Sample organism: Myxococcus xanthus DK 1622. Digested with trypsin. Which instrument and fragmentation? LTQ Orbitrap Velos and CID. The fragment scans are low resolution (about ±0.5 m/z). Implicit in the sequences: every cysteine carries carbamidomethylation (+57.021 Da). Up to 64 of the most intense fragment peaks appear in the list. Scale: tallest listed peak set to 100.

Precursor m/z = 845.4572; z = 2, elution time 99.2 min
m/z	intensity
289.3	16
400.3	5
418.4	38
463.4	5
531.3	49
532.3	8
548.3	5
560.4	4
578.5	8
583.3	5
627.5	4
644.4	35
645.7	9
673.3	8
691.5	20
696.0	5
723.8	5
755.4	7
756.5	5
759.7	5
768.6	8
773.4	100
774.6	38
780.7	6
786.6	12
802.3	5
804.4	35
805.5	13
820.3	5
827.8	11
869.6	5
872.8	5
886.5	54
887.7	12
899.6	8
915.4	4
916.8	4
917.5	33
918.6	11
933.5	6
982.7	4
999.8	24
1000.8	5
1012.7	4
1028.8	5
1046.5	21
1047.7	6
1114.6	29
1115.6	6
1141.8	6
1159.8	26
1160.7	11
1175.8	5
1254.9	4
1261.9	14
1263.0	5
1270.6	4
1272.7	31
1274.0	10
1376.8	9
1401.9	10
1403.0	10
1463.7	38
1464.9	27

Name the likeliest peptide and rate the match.
ILSDFDLIELLENR - 99%

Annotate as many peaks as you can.
289.3 is y2; 400.3 is y3-H2O; 418.4 is y3; 531.3 is y4; 532.3 is y4 isotope; 548.3 is a5; 627.5 is y5-NH3; 644.4 is y5; 673.3 is b6-H2O; 691.5 is b6; 755.4 is y6-H2O; 773.4 is y6; 774.6 is y6 isotope; 786.6 is b7-H2O; 804.4 is b7; 805.5 is b7 isotope; 869.6 is y7-NH3; 886.5 is y7; 887.7 is y7 isotope; 899.6 is b8-H2O; 917.5 is b8; 918.6 is b8 isotope; 982.7 is y8-NH3; 1046.5 is b9; 1047.7 is b9 isotope; 1114.6 is y9; 1115.6 is y9 isotope; 1159.8 is b10; 1160.7 is b10 isotope; 1254.9 is b11-H2O; 1272.7 is b11; 1376.8 is y11; 1401.9 is b12; 1403.0 is b12 isotope; 1463.7 is y12; 1464.9 is y12 isotope